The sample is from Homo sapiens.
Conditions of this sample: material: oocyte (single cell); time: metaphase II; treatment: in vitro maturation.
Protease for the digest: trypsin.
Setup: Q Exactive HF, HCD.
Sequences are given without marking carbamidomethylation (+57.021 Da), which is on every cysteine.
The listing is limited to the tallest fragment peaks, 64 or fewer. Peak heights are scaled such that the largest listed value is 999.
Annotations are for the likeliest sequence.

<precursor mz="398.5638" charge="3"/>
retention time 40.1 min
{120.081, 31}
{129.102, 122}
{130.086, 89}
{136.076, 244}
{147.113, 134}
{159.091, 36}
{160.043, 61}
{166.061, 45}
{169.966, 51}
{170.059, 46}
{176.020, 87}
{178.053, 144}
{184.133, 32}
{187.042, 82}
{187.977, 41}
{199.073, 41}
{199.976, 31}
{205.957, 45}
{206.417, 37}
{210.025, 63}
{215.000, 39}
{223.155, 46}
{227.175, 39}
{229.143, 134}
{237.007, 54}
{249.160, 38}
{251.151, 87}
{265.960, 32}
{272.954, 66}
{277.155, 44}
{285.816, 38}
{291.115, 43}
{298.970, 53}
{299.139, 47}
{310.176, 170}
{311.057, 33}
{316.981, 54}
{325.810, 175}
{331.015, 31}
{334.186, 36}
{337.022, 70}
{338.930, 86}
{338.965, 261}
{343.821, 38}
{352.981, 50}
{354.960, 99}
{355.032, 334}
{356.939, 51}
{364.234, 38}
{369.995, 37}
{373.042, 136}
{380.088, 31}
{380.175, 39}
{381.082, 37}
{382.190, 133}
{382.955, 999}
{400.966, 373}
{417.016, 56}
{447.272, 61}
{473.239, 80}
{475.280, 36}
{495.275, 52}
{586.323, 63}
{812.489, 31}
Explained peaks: 147.113 y1 | 310.176 y2 | 473.239 y3 | 586.323 y4 | 812.489 y6 | 475.280 y7^2 | 382.190 b3 | 495.275 b4 | 129.102 y1-H2O | 130.086 y1-NH3 | 136.076 Imm-Y
Likeliest peptide: MIHILLYYK
Chance of being right: 99%
Formula: C59H92N12O12S; Calculated mass: 1192.6678 Da; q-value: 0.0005; Protein match: 26S proteasome non-ATPase regulatory subunit 10 (PSMD10, O75832); Species: Homo sapiens; Measured neutral mass: 1192.670 Da